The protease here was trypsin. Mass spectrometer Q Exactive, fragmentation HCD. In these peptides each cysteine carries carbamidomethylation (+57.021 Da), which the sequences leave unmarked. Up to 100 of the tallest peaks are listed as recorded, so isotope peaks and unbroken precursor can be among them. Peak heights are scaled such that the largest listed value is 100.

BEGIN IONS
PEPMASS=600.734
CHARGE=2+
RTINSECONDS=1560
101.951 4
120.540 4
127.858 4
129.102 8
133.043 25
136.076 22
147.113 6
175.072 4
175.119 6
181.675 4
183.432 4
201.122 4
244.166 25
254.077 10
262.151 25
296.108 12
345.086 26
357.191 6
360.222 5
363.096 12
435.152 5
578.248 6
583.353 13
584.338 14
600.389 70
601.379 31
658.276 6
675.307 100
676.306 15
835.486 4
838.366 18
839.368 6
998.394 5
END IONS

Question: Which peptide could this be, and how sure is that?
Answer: DSCYPSNDSR
Certainty: 99%
Runners-up: nothing close

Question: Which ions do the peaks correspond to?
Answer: y1 at 175.12; y2 at 262.15; y5 at 578.25; y6 at 675.31; y7 at 838.37; y8 at 998.39; b3 at 363.10; y6-NH3 at 658.28; b3-H2O at 345.09; a2 at 175.07; imm C(cam) at 133.04; imm Y at 136.08; y6 iso1 at 676.31; y7 iso1 at 839.37

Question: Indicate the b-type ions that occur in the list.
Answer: b3.

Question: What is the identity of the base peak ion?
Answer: Peak m/z 675.307 -> y6: the last 6 residues (PSNDSR), charge 1+.